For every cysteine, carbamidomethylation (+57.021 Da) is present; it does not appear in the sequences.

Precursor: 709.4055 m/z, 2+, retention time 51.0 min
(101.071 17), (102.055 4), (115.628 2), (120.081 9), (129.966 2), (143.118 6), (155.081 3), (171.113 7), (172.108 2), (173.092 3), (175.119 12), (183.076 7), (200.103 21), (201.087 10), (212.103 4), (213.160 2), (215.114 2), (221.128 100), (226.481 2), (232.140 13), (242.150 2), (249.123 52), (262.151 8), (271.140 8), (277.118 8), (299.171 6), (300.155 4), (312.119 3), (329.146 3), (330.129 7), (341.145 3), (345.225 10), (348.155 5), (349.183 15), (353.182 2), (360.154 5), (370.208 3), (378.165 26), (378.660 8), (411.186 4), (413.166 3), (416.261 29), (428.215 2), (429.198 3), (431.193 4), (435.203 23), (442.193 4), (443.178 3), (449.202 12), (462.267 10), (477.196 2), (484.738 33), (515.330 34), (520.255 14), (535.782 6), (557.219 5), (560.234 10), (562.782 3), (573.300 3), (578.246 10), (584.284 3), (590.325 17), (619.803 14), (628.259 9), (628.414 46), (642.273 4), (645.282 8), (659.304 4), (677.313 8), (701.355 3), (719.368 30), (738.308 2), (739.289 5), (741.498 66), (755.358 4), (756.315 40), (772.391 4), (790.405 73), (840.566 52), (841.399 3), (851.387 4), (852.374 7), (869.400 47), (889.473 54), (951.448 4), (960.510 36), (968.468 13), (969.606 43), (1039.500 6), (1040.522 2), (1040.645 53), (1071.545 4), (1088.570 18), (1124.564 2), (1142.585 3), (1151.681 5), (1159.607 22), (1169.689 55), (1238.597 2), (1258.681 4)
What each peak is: 102.055 is immonium E, 120.081 is immonium F, 143.118 is int(VA-CO), 171.113 is int(VA), 173.092 is int(EA-CO), 175.119 is y1, 183.076 is int(EA-H2O), 201.087 is int(EA), 213.160 is int(VL), 215.114 is y2-NH3, 221.128 is a2, 232.140 is y2, 242.150 is int(AIG), 249.123 is b2, 277.118 is int(FE), 300.155 is int(AEV), 312.119 is int(EAE-H2O), 330.129 is int(EAE), 345.225 is y3, 348.155 is int(FEA), 360.154 is b3-H2O, 378.165 is b3, 416.261 is y4, 429.198 is int(EAEV), 431.193 is b4-H2O, 449.202 is b4, 477.196 is int(FEAE), 515.330 is y5, 560.234 is b5-H2O, 578.246 is b5, 628.414 is y6, 659.304 is b6-H2O, 677.313 is b6, 741.498 is y7, 772.391 is b7-H2O, 790.405 is b7, 840.566 is y8, 969.606 is y9, 1040.645 is y10, 1151.681 is y11-H2O, 1169.689 is y11
Sequence: TFEAEVLLVAIGR
Assignment confidence: near certain
Other contenders: none close
Mods: none; Chemical formula: C65H108N16O19; Monoisotopic mass: 1416.7977 Da; Precursor mass error: -0.9 ppm; Intensity explained: 58%; Backbone bonds with an ion: 11 of 12

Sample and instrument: The proteins underwent trypsin digestion. Acquisition details: instrument Orbitrap Exploris 480, fragmentation HCD.